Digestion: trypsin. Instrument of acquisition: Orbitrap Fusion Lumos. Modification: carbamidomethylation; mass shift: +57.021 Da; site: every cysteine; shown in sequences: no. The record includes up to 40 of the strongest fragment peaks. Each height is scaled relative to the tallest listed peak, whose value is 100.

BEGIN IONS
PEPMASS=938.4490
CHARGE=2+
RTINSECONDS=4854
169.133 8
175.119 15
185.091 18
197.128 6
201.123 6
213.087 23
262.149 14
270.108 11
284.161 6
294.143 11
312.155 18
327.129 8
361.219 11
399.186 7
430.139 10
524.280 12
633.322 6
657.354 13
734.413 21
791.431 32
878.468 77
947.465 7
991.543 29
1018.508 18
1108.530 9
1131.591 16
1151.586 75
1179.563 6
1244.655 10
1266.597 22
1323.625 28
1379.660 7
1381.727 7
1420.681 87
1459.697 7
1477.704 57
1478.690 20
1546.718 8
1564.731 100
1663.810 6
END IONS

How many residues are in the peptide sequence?
Peptide length = 18 residues.

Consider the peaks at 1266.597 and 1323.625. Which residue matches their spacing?
Taking the difference yields 57.028, in agreement with glycine (G), residue mass 57.021.

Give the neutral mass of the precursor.
The m/z less the proton mass (1.00728), all multiplied by 2, is 1874.883 Da.

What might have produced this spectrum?
1. DPVSGPGDCLSGPLYVSR (99%)

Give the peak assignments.
1564.73 -> y15, 1420.68 -> y13, 878.47 -> y8, 1151.59 -> y10, 1477.70 -> y14, 791.43 -> y7, 991.54 -> y9, 1323.63 -> y12, 213.09 -> b2, 1266.60 -> y11, 734.41 -> y6, 185.09 -> a2, 312.16 -> b3, 175.12 -> y1, 262.15 -> y2, 524.28 -> y4, 270.11 -> int(PGD), 294.14 -> b3-H2O, 361.22 -> y3, 430.14 -> int(PGDC), 327.13 -> int(GPGD), 1546.72 -> y15-H2O, 169.13 -> int(PV-CO), 399.19 -> b4, 1459.70 -> y14-H2O, 284.16 -> a3, 201.12 -> int(LS), 197.13 -> int(PV), 1663.81 -> y16

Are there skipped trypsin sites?
Count: 0.